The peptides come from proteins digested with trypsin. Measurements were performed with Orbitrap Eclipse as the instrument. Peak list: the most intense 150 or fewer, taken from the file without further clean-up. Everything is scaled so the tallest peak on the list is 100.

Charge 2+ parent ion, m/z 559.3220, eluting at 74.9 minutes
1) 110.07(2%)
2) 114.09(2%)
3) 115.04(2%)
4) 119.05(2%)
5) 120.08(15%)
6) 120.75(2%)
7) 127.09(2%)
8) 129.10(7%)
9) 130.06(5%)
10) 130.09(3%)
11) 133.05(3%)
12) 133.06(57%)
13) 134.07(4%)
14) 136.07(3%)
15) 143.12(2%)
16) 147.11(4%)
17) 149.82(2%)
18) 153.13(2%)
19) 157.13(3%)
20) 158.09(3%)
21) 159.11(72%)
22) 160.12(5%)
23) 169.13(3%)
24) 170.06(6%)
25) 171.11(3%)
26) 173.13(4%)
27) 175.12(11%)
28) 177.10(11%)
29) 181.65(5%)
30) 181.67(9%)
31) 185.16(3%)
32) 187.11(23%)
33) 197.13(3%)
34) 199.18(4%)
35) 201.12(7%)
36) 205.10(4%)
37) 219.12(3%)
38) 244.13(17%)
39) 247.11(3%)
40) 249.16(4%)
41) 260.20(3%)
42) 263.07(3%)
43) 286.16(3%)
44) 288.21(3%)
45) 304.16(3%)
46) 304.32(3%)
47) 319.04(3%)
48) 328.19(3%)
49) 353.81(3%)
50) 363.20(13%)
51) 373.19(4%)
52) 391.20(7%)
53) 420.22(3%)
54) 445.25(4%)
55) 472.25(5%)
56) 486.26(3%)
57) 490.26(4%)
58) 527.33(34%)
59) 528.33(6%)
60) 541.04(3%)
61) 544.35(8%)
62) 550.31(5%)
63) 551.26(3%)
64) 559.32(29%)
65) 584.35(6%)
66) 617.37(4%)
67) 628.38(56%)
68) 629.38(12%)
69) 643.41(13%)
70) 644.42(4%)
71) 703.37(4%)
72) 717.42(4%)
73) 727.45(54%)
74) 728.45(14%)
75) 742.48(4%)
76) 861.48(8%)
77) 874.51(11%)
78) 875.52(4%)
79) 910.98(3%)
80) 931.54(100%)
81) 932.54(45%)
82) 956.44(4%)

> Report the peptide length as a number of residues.
Peptide length = 11 residues.

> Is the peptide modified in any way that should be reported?
No, none.

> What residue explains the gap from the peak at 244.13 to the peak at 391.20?
The observed gap, 147.07, agrees with the residue mass of phenylalanine (F), 147.07.

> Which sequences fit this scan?
SVGFVTPVGVR
Certainty: 99%

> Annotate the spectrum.
120.08 F immonium
158.09 y1-NH3
159.11 a2
160.12 a2 13C
169.13 int. PV-CO
173.13 int. VT-CO
175.12 y1
177.10 int. GF-CO
187.11 b2
197.13 int. PV
201.12 int. VT
205.10 int. GF
244.13 b3
304.16 int. VGF
363.20 a4
373.19 b4-H2O
391.20 b4
472.25 b5-H2O
490.26 b5
527.33 y5
528.33 y5 13C
628.38 y6
629.38 y6 13C
727.45 y7
728.45 y7 13C
874.51 y8
875.52 y8 13C
931.54 y9
932.54 y9 13C

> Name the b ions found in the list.
b2, b3, b4 and b5.

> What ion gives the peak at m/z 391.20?
The m/z 391.20 peak is b4, meaning the first 4 residues (SVGF), charge 1+.

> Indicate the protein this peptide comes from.
Conserved protein (Rv2475c, I6Y9E8), residues 2 to 12.